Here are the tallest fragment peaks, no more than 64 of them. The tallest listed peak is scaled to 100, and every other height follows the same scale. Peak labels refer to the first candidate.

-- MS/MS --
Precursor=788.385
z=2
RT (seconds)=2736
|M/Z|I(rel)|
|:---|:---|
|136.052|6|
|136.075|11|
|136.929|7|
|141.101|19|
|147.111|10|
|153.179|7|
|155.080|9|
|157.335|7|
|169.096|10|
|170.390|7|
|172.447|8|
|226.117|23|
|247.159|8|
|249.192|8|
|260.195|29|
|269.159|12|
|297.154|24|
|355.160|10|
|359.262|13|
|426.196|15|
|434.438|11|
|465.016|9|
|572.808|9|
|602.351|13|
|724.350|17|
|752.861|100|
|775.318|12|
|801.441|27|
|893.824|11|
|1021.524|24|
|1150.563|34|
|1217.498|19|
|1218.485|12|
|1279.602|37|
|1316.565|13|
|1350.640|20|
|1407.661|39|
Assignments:
ion	m/z
y1 +K	147.111
y2 +L	260.195
y3 +V	359.262
y5 +QD	602.351
y7 +AQ	801.441
y9 +E[+57.0215]Y	1150.563
y10 +E	1279.602
y11 +A	1350.640
y12 +G	1407.661
y13²⁺ +P	752.861
b2 +AP	169.096
b3 +G	226.117
b4 +A	297.154
b5 +E	426.196
b7 +E[+57.0215]Y	775.318
b11	1217.498
b12 +V	1316.565
a2	141.101
a4	269.159
internal PG	155.080
internal PGAE	355.160
Imm-Y	136.075
Match: APGAEE[+57.0215]YAQQDVLK (30%)

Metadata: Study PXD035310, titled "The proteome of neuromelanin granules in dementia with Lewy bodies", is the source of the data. The sample was obtained from Homo sapiens. Laser microdissected neuromelanin granules or surrounding substantia nigra tissue; formic acid, sonication, DTT/iodoacetamide, trypsin digestion; nano LC C18 105 min gradient on Orbitrap Fusion Lumos, DDA with HCD or PRM; label-free quantification. The peptides come from proteins digested with trypsin. Precursors were fragmented using HCD; instrument: Orbitrap Fusion Lumos.